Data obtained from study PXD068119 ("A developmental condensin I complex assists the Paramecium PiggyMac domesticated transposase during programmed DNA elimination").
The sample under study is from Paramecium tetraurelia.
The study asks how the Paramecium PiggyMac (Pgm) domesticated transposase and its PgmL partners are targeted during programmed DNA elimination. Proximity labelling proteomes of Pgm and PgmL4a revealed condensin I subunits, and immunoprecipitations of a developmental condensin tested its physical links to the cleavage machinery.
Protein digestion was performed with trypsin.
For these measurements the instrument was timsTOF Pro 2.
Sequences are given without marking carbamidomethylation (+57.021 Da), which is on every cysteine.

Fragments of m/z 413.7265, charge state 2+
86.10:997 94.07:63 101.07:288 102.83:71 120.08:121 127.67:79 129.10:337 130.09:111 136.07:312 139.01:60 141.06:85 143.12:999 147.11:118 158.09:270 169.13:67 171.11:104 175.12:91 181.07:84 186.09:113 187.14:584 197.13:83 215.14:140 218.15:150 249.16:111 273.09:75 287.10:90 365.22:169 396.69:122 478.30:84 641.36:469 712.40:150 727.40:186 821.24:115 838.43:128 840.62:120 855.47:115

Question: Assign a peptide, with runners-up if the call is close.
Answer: NAYIFAK
ID confidence: near certain, 99%

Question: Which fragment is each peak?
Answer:
147.11 y1
218.15 y2
365.22 y3
478.30 y4
641.36 y5
712.40 y6
186.09 b2
129.10 y1-H2O
130.09 y1-NH3
158.09 a2
86.10 Imm-L/I
120.08 Imm-F
136.07 Imm-Y

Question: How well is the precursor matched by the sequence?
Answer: Theoretical m/z = 413.7265, thus error = -0.1 ppm.

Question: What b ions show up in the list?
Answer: b2.